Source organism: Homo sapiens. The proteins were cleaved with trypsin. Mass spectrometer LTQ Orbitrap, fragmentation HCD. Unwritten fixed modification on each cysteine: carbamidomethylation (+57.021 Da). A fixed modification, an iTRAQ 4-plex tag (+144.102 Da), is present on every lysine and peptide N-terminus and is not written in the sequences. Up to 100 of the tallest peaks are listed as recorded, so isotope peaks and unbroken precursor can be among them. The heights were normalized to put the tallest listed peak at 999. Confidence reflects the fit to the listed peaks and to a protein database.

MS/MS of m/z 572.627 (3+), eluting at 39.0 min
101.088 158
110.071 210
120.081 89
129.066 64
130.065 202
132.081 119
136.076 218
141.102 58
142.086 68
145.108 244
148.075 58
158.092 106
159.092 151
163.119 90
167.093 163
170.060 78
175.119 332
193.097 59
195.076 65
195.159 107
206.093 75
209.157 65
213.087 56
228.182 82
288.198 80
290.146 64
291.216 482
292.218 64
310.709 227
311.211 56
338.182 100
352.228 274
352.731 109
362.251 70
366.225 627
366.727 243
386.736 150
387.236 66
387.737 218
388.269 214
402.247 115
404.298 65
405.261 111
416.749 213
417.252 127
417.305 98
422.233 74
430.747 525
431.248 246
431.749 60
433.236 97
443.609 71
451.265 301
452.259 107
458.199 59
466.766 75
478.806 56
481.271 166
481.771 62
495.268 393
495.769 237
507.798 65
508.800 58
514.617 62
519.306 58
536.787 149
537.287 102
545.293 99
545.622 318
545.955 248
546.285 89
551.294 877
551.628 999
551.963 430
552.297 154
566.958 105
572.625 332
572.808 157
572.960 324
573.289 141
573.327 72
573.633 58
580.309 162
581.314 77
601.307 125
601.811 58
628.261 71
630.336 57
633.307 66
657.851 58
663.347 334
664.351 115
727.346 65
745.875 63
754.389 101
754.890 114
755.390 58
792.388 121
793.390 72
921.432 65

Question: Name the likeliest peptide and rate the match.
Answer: KWQEEM[+15.9949]ELYR
ID confidence: very high
Could also be: -

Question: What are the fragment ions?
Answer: p-CH4SO^3+ isotope at 551.628 | p-CH4SO^3+ at 551.294 | b3^2+ at 366.225 | b4^2+ at 430.747 | p-CH4SO^3+ 2nd isotope at 551.963 | b5^2+ at 495.268 | y5-CH4SO at 663.347 | y1 at 175.119 | p^3+ at 572.625 | p^3+ isotope at 572.960 | y3 at 451.265 | b4^2+ isotope at 431.248 | cleaved tag at 145.108 | b3^2+ isotope at 366.727 | b5^2+ isotope at 495.769 | Imm-Y at 136.076 | y4 at 580.309 | p-CH4SO^3+ 3rd isotope at 552.297 | Imm-W at 159.092 | p^3+ 2nd isotope at 573.289 | y6-CH4SO at 792.388 | y5-CH4SO isotope at 664.351 | y1-NH3 at 158.092 | y2 at 338.182 | b1 at 417.305 | y4 isotope at 581.314 | b4-NH3^2+ at 422.233 | y6-CH4SO isotope at 793.390 | b7^2+ at 633.307 | y5 at 727.346 | b1^2+ at 209.157 | y7-CH4SO at 921.432 | b4^2+ 2nd isotope at 431.749

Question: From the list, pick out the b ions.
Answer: b1, b3, b4, b5 and b7.

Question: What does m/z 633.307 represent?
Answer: The signal at m/z 633.307 is annotated b7^2+: the first 7 residues (KWQEEME), charge 2+.

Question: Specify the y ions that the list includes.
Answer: y1, y2, y3, y4 and y5.